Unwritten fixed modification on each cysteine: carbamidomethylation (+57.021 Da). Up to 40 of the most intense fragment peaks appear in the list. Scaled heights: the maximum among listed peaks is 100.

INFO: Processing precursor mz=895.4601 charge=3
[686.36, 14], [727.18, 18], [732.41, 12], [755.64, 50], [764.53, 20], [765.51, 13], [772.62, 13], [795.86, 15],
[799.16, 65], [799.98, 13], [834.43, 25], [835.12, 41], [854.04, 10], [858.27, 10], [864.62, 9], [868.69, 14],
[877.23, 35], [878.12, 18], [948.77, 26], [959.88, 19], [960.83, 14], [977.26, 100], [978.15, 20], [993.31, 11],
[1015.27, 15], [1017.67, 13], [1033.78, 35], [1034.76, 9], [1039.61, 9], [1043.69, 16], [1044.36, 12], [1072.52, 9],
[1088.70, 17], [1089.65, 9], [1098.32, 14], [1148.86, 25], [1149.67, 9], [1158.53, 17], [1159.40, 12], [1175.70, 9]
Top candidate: AAFVTELGDLASGGATTAAAAAAAAQHAAK, 90%
PTMs: none | Intensity explained: 51% | Bonds covered: 9 of 29 | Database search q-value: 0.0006 | From protein: Uncharacterized protein (CHLRE_10g455700v5, A0A2K3DBH7) | Protein positions: 836-865
Peak labels:
[686.36, 14] <?>, [727.18, 18] <y17^2>, [732.41, 12] <b7>, [755.64, 50] <y18^2>, [764.53, 20] <?>, [765.51, 13] <?>, [772.62, 13] <?>, [795.86, 15] <?>,
[799.16, 65] <y19^2>, [799.98, 13] <?>, [834.43, 25] <y20^2>, [835.12, 41] <?>, [854.04, 10] <?>, [858.27, 10] <?>, [864.62, 9] <?>, [868.69, 14] <?>,
[877.23, 35] <?>, [878.12, 18] <?>, [948.77, 26] <y22^2>, [959.88, 19] <?>, [960.83, 14] <?>, [977.26, 100] <y23^2>, [978.15, 20] <?>, [993.31, 11] <?>,
[1015.27, 15] <?>, [1017.67, 13] <b10>, [1033.78, 35] <y24^2>, [1034.76, 9] <?>, [1039.61, 9] <?>, [1043.69, 16] <?>, [1044.36, 12] <?>, [1072.52, 9] <?>,
[1088.70, 17] <b11>, [1089.65, 9] <b11 isotope>, [1098.32, 14] <y25^2>, [1148.86, 25] <y26^2>, [1149.67, 9] <?>, [1158.53, 17] <?>, [1159.40, 12] <?>, [1175.70, 9] <b12>

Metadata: Sample source (organism): Chlamydomonas reinhardtii. Sample details: run type: fraction series; strain: UTEX 2337 (cell wall-less); material: whole cells; extract: nuclear extract (CelLytic PN kit); method: size exclusion fractionation (BioSep-SEC-s4000), Orbitrap Fusion; fraction: 27. Protease for the digest: trypsin. Fragment m/z values are accurate only to about 0.5.